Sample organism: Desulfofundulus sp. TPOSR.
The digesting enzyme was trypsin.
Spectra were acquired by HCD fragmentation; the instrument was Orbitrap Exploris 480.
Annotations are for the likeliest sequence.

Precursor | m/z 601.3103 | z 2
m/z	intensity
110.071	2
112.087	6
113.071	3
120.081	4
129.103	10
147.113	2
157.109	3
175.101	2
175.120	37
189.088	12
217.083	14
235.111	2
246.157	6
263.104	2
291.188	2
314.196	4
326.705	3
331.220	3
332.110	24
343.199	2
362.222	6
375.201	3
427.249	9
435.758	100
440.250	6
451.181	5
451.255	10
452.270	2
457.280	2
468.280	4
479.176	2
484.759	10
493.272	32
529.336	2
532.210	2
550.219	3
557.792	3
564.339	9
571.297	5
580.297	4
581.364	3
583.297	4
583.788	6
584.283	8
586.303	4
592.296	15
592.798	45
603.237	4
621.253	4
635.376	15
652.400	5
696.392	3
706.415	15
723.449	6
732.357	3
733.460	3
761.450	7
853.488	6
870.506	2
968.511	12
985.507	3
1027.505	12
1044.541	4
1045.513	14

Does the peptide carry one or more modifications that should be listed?
No modifications to list.

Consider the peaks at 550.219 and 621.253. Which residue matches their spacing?
The match is alanine (A): gap 71.034, residue mass 71.037.

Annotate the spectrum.
175.12: y1+ +R, 331.22: y2+ +R, 468.28: y3+ +H, 581.36: y4+ +L, 652.40: y5+ +A, 326.71: y5++, 723.45: y6+ +A, 362.22: y6++, 870.51: y7+ +F, 435.76: y7++, 493.27: y8++ +D, 557.79: y9++ +E, 217.08: b2+ +SE, 332.11: b3+ +D, 479.18: b4+ +F, 550.22: b5+ +A, 621.25: b6+ +A, 1027.51: b9+ +LHR, 157.11: y1-H2O+, 314.20: y2-NH3+, 451.26: y3-NH3+, 564.34: y4-NH3+, 635.38: y5-NH3+, 706.42: y6-NH3+, 853.49: y7-NH3+, 427.25: y7-NH3++, 968.51: y8-NH3+, 484.76: y8-NH3++, 532.21: b5-H2O+, 603.24: b6-H2O+, 189.09: a2+, 451.18: a4+, 592.80: prec-NH3++, 235.11: internal DF-CO, 263.10: internal DF, 110.07: imm. H, 112.09: imm. R-NH3, 120.08: imm. F

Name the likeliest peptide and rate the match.
SEDFAALHRR
Assignment confidence: 99%

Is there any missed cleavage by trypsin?
Uncut after R9; total 1.

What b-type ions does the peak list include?
b2, b3, b4, b5, b6 and b9.

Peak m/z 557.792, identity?
The signal at m/z 557.792 is annotated y9++: the last 9 residues (EDFAALHRR), charge 2+.